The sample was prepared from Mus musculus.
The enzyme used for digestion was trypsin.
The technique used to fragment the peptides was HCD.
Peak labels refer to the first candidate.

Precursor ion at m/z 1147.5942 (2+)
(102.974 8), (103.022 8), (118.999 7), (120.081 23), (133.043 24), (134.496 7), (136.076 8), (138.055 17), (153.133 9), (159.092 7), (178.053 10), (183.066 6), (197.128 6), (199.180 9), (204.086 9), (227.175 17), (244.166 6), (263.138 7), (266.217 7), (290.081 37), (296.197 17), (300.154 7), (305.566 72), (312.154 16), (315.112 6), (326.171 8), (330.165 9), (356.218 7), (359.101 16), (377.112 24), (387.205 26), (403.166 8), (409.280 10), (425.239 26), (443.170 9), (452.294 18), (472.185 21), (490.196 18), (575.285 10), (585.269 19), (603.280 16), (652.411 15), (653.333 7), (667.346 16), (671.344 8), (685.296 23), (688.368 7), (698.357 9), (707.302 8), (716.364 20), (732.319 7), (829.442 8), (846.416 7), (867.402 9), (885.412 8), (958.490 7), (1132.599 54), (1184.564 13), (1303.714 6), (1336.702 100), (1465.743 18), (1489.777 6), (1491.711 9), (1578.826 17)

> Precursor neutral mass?
The calculation (m/z − 1.00728) × 2 returns 2293.174 Da.

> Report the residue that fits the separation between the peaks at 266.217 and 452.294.
The gap is 186.077, which matches tryptophan (W), residue mass 186.079.

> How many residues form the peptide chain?
19 amino acid residues.

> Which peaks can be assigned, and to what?
Imm-C(cam) 133.043
y1 153.133
Imm-W 159.092
a2 199.180
b2 227.175
y2 266.217
int. ESL-18 312.154
int. PGC[Carbamidomethyl] 315.112
int. ESL 330.165
int. LLE 356.218
int. C[Carbamidomethyl]ES-18 359.101
int. C[Carbamidomethyl]ES 377.112
b3 387.205
int. LC[Carbamidomethyl]E 403.166
int. PGC[Carbamidomethyl]Q 443.170
y3 452.294
int. LC[Carbamidomethyl]ES 490.196
a5 575.285
b5-18 585.269
b5 603.280
y5 652.411
int. PGC[Carbamidomethyl]QLE 685.296
a6 688.368
b6-18 698.357
b6 716.364
b7 829.442
b8 958.490
y11 1336.702
y12 1465.743
y13 1578.826

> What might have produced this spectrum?
LLC[Carbamidomethyl]ESLLEPGC[Carbamidomethyl]QLESLWIK[Label:13C(6)] (very high, 99%)

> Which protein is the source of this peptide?
Ribonuclease inhibitor (Rnh1, Q91VI7), residues 298 to 316.